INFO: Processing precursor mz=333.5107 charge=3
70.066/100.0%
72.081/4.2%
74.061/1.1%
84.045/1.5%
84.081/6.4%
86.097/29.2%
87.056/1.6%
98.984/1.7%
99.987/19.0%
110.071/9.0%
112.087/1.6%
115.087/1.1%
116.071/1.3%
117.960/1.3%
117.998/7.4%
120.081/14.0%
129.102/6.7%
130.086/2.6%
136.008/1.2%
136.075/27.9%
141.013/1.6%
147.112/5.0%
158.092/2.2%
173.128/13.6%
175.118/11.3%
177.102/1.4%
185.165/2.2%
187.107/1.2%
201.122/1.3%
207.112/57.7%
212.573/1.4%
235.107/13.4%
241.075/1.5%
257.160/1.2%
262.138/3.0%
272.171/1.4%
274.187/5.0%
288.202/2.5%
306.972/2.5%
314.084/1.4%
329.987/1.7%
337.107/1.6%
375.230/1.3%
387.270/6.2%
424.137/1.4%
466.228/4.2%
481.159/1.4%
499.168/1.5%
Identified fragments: y1 +R 175.118, y2 +V 274.187, y3 +L 387.270, b2 +HC 241.075, b5 +NSG 499.168, y1-NH3 158.092, y2-NH3 257.160, b3-H2O 337.107, b4-H2O 424.137, b4-H2O(2+) 212.573, b5-H2O 481.159, immonium V 72.081, immonium L/I 86.097, immonium N 87.056, immonium H 110.071, immonium R-NH3 112.087
Best hit: HCNSGLLVR
Confidence: fairly confident, 90%
Alternative assignments: -
PTMs: none
Molecular formula: C41H71N15O12S
Intensity explained: 21%
Bond coverage: 5 of 8
From protein: CD27 antigen (CD27, P26842)
Organism: Homo sapiens
Measured neutral mass: 997.510 Da
Residues the ladder does not order: H1-C2, N3-G5

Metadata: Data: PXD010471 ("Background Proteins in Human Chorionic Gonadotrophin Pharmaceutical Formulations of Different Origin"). The biological material was derived from Homo sapiens. Enzyme used for proteolysis: trypsin. How were the spectra acquired? On Q Exactive, using HCD.